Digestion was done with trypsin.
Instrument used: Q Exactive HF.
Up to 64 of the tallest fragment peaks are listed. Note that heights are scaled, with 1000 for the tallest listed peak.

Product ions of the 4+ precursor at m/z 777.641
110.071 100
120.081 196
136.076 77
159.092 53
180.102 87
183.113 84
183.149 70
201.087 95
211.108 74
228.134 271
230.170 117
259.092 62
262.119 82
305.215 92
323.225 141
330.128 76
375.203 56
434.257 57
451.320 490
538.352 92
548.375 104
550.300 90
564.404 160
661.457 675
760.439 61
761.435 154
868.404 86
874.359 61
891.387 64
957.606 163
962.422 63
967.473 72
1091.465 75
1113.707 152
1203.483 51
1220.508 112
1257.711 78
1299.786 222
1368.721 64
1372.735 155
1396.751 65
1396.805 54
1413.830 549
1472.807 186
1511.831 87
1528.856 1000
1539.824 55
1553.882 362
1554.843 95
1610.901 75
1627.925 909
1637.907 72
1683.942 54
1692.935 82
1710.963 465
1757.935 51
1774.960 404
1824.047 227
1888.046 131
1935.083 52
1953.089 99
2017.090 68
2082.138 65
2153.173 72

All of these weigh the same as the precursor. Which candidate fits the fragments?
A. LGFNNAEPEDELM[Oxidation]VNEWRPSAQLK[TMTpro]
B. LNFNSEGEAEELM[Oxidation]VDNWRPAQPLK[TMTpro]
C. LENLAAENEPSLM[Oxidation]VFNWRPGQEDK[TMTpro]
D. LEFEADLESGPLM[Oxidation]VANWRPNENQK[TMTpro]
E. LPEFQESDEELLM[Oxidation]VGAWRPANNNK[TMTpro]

B. Ion types: b and y; matched: 2 for A, 18 for B, 1 for C, 2 for D and 1 for E.

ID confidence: secure, 98%
Annotated peaks: y1 at 451.320, y2 at 564.404, y3 at 661.457, y6 at 957.606, y7 at 1113.707, y8 at 1299.786, y9 at 1413.830, y10 at 1528.856, y11 at 1627.925, y12 at 1774.960, y13 at 1888.046, y14 at 2017.090, b2 at 228.134, b3 at 375.203, b8 at 891.387, b9 at 962.422, b10 at 1091.465, b11 at 1220.508, y9-NH3 at 1396.805, y10-NH3 at 1511.831, y11-NH3 at 1610.901, y12-CH4SO at 1710.963, y12-NH3 at 1757.935, y13-CH4SO at 1824.047, y14-CH4SO at 1953.089, y15-CH4SO at 2082.138, y16-CH4SO at 2153.173, b2-NH3 at 211.108, b8-NH3 at 874.359, b11-NH3 at 1203.483, int(EA) at 201.087, int(EE) at 259.092, int(NF) at 262.119, int(EAE) at 330.128, immonium F at 120.081, immonium W at 159.092, cleaved tag at 305.215